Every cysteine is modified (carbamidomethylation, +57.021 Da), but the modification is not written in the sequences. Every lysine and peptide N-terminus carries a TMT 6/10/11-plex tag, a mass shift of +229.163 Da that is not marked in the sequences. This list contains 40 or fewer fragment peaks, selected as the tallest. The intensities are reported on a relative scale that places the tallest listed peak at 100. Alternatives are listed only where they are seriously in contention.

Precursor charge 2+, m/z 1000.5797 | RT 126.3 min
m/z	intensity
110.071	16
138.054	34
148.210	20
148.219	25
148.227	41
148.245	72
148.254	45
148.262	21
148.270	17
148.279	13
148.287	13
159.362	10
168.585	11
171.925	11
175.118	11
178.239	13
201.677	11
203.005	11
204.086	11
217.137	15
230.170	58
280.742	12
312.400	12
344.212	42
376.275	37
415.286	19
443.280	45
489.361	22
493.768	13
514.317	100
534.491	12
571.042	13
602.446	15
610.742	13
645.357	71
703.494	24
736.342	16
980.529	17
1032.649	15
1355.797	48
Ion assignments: y1 +K = 376.275; y2 +I = 489.361; y3 +L = 602.446; y4 +T = 703.494; y7 +TEV = 1032.649; y10 +PPE = 1355.797; b1 +N = 344.212; b2 +V = 443.280; b3 +A = 514.317; b4 +M = 645.357; a2 = 415.286; intact tag = 230.170
First choice: NVAMPPETEVTLIK
Match probability: 0.99
Next best: n/a
Elemental formula: C84[13C]8H156N18[15N]2O26S | Calculated mass: 1999.1429 Da | Cleavages seen: 9 of 13 | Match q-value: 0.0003 | Organism: Felis catus | Measured neutral mass: 1999.145 Da

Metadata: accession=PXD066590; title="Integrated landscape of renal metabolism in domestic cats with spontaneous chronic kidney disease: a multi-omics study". The analysed material came from Felis catus. The sample: material: kidney cortex. The protein sample was treated with trypsin for digestion. Acquisition was done on Orbitrap Fusion Lumos.